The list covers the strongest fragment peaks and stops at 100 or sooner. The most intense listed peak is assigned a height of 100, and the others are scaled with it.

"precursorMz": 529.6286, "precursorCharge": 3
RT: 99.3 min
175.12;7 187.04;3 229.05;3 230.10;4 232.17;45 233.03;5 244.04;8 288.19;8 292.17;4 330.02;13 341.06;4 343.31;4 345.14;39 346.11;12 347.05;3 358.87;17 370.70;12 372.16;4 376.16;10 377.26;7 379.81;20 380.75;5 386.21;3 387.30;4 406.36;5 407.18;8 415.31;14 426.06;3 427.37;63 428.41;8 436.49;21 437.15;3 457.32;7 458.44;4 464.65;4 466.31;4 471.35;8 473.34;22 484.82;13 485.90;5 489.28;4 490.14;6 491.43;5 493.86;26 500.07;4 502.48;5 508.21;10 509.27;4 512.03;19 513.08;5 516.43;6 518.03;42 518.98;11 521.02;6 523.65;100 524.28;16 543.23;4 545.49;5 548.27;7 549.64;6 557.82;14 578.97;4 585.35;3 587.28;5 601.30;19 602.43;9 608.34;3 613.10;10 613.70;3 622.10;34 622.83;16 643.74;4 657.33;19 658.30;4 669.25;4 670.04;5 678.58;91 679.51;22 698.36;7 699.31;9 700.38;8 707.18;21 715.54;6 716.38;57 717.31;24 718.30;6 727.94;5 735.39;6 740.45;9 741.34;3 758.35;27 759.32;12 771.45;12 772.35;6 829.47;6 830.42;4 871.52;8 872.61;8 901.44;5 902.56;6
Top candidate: [TMT6plex]-LQGETLDQQLGR (high)
Mods: a TMT 6/10/11-plex tag on the N-terminus
Molecular formula: C64[13C]4H116N19[15N]O23
Mass error: +0.8 ppm
Matched intensity: 61%
Bond coverage: 10 of 11
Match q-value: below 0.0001
Protein match: NPC intracellular cholesterol transporter 1 (NPC1, O15118)
Protein positions: 715-726
Organism: Homo sapiens
Precursor neutral mass: 1585.864 Da
Residues the ladder does not order: G3-E4
Annotated peaks: 523.65 [precursor-H2O^3]; 678.58 [b10^2]; 427.37 [b6-H2O^2]; 716.38 [y6]; 232.17 [y2]; 345.14 [y3]; 622.10 [b9^2]; 758.35 [b5]; 493.86 [b7^2]; 717.31 [y6 iso1]; 473.34 [y4]; 436.49 [b6^2]; 707.18 [b11^2]; 657.33 [b4]; 601.30 [y5]; 358.87 [y6^2]; 622.83 [y11^2]; 557.82 [b8^2]; 415.31 [y7^2]; 484.82 [b7-H2O^2]; 759.32 [b5 iso1]; 699.31 [y6-NH3]; 602.43 [y5 iso1]; 740.45 [b5-H2O]; 471.35 [b2]; 871.52 [b6]; 175.12 [y1]; 829.47 [y7]; 343.31 [b1]; 658.30 [b4 iso1]; 830.42 [y7 iso1]

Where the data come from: Sampled organism(s): Homo sapiens. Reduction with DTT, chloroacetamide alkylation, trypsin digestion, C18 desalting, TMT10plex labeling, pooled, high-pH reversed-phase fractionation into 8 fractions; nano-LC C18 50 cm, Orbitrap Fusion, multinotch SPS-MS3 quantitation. Protein cleavage by trypsin. MS2 spectra: CID, acquired on Orbitrap Fusion. MS2 resolution: low (0.5 m/z tolerance).